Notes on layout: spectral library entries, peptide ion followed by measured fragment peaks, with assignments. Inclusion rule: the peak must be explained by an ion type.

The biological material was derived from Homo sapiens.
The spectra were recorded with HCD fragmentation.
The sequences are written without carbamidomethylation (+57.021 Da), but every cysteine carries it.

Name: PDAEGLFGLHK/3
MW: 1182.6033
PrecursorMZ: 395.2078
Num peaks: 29
110.071 27 H immonium
120.081 100 F immonium
129.102 11 y1-18
130.086 7 y1-17
143.118 26 int(GL-28)
147.112 14 y1
159.076 9 int(DA-28)
171.112 9 int(GL)
185.092 4 a2
187.071 9 int(DA)
213.086 18 b2
251.150 5 int(LH)
258.109 9 int(AEG)
266.113 4 b3-18
266.160 19 y2-18
284.123 14 b3
284.171 27 y2
301.176 14 y5^2+
308.171 13 int(GLH)
373.135 5 int(DAEG)
397.254 8 y3
413.166 9 b4
436.266 5 y4-18
452.177 7 b5-18
454.276 48 y4
470.188 28 b5
543.786 3 y10^2+
601.342 36 y5
771.445 9 y7
Probability: 99%

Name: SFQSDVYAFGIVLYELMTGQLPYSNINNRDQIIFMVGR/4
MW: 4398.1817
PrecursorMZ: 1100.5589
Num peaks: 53
120.082 16 F immonium
136.077 20 Y immonium
198.088 4 int(QS-18)
207.114 31 a2
216.100 4 int(QS)
232.141 6 y2
235.109 11 b2
249.161 8 int(LY-28)
270.183 4 int(GIV)
276.136 8 int(FQ)
277.158 5 int(LY)
287.137 4 int(TGQ)
293.115 11 int(YE)
313.116 6 int(QSD-18)
331.127 8 int(QSD)
331.209 4 y3
363.168 7 b3
406.199 11 int(LYE)
462.253 5 y4
547.217 9 b5-18
565.228 6 b5
609.321 7 y5
646.286 13 b6-18
647.281 7 b6-17
664.298 10 b6
722.410 5 y6
731.887 4 y12^2+
732.389 5 y12^2+ iso1
788.442 4 y13^2+
809.351 5 b7-18
827.360 4 b7
880.384 5 b8-18
888.969 6 y15^2+
889.469 8 y15^2+ iso1
898.397 5 b8
963.554 14 y8
1010.515 9 y17-17^2+
1019.028 100 y17^2+
1045.475 6 b9
1075.569 25 y18^2+
1102.483 7 b10
1131.094 6 y19-17^2+
1139.599 14 y19^2+
1159.600 6 y20-17^2+
1168.110 53 y20^2+
1197.563 4 b11-18
1210.135 4 y21-17^2+
1215.572 6 b11
1218.640 25 y21^2+
1284.158 14 y22^2+
1314.648 5 b12
1340.701 5 y23^2+
1341.199 9 y23^2+ iso1
Probability: 99%

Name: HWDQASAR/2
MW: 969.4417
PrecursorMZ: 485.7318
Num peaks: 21
110.072 92 H immonium
158.093 2 y1-17
159.092 10 W immonium
175.120 22 y1
246.157 2 y2
296.152 41 a2
324.147 34 b2
333.188 5 y3
404.227 5 y4
408.686 2 y7-17^2+
421.162 6 b3-18
439.173 6 b3
476.724 6 parent-18^2+
477.224 6 parent-18^2+ iso1
514.275 3 y5-18
515.261 6 y5-17
532.286 45 y5
567.235 2 b4
630.281 2 y6-17
647.314 84 y6
833.393 100 y7
Probability: 99%